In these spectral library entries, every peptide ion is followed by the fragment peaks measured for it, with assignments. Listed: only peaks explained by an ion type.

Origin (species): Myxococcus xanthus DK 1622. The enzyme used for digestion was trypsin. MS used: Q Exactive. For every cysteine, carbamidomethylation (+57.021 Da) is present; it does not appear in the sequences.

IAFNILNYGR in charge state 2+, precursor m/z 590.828
86.097; 100 L/I immonium | 120.081; 69 F immonium | 622.331; 44 y5 | 185.128; 28 b2 |
849.457; 25 y7 | 157.134; 25 a2 | 262.118; 24 int FN | 996.528; 21 y8 |
509.246; 20 y4 | 735.416; 17 y6 | 175.119; 17 y1 | 1067.565; 16 y9 |
136.076; 12 Y immonium | 333.157; 7 int AFN | 232.141; 6 y2 | 87.056; 6 N immonium
How sure: confident, 99%

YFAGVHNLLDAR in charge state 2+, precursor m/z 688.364
246.156; 100 y2 | 136.076; 48 Y immonium | 283.144; 43 a2 | 838.453; 40 y7 |
175.119; 37 y1 | 120.081; 31 F immonium | 1065.582; 27 y10 | 701.397; 21 y6 |
419.730; 19 y7++ | 533.295; 18 y10++ | 311.139; 18 b2 | 110.072; 18 H immonium |
994.543; 16 y9
How sure: fairly confident, 90%

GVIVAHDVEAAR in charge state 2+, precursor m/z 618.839
129.102; 100 a2 | 86.097; 95 L/I immonium | 270.181; 57 b3 | 868.426; 55 y8 |
175.119; 47 y1 | 797.388; 41 y7 | 967.495; 30 y9 | 660.331; 27 y6 |
399.198; 25 y7++ | 434.716; 23 y8++ | 484.252; 21 y9++ | 540.794; 19 y10++ |
545.304; 18 y5 | 157.097; 14 b2 | 110.072; 11 H immonium | 158.092; 11 y1-NH3
How sure: confident, 99%